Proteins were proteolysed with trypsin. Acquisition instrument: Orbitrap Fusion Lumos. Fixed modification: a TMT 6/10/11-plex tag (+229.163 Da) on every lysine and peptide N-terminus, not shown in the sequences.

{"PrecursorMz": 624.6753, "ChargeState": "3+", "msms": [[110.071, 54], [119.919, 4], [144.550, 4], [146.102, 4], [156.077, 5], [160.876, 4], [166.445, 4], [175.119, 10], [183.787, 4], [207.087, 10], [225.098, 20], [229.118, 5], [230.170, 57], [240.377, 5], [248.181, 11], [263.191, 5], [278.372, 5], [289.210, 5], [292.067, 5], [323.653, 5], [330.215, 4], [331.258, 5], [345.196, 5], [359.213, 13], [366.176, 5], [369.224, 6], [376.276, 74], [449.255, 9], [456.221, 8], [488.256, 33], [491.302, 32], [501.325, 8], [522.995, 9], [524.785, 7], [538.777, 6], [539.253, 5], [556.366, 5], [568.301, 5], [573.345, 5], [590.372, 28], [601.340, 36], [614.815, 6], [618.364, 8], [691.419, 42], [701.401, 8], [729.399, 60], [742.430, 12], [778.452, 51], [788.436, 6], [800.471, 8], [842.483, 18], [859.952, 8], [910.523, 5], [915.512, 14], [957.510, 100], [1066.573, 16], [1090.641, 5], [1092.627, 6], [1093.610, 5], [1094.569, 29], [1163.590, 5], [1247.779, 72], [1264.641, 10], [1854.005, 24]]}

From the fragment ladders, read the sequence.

The 3+ precursor ion, m/z 624.6753, has neutral mass 1871.004 Da.

y ladder, starting at 19.018 for water plus a proton, read from the C-terminus:
y1 376.276: +357.258 = K(+229.16)
y2 491.302: +115.026 = D
y3 590.372: +99.070 = V
y4 691.419: +101.047 = T
y5 778.452: +87.033 = S
y6 915.512: +137.060 = H
How far from the last y ion to MH+? 956.50 = a gap of unknown composition

b series read N-terminus first; origin at a proton (1.007):
b1 359.213: +358.206 = E with the terminal +229.16
b2 488.256: +129.043 = E
b3 601.340: +113.084 = L/I
b4 729.399: +128.059 = Q
b5 842.483: +113.084 = L/I
b6 957.510: +115.027 = D
b7 1094.569: +137.059 = H

EELQLDHSTVDK is the matched peptide, and its calculated mass is 1871.004 Da. Telling L from I takes more than these masses.

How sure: confident
What each peak is: b6 = 957.51, y1 = 376.28, b4 = 729.40, intact tag = 230.17, imm. H = 110.07, y5 = 778.45, y4 = 691.42, b3 = 601.34, b2 = 488.26, y2 = 491.30, b7 = 1094.57, y3 = 590.37, HS internal = 225.10, b5 = 842.48, a7 = 1066.57, y6 = 915.51, b1 = 359.21, b9-H2O = 1264.64, HS-H2O internal = 207.09, y6-H2O^2 = 449.26, a4 = 701.40, a3 = 573.35, b8-H2O = 1163.59, LD internal = 229.12, LDH internal = 366.18